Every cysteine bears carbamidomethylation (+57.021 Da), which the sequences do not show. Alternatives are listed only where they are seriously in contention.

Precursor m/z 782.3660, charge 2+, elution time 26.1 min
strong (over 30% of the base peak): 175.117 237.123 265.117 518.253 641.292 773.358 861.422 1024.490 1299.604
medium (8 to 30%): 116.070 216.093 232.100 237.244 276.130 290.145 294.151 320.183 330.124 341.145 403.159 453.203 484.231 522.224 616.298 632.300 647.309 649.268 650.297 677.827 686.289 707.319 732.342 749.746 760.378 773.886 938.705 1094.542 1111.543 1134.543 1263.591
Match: TYSTSYTLEDLDR
Confidence in the match: 0.99
PTMs: none | Formula: C67H102N16O27 | Monoisotopic mass: 1562.7100 Da | Observed mass: 1562.717 Da | Order not fixed by the main ion series: T1-Y2, S3-T4, D10-L11
Assigned peaks: 175.117 y1, 290.145 y2, 518.253 y4, 647.309 y5, 760.378 y6, 861.422 y7, 1024.490 y8, 1111.543 y9, 1299.604 y11, 650.297 y11²⁺, 265.117 b2, 453.203 b4, 641.292 y11-H2O²⁺, 522.224 b5-H2O, 237.123 a2, 773.358 p-H2O²⁺

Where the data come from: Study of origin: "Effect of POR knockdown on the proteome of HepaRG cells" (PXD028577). Material from Homo sapiens was analysed. Sample details: strain: HepaRG; material: differentiated HepaRG cells; genotype: vector control. The peptides result from digestion with trypsin. Recorded on 6550 iFunnel Q-TOF LC/MS.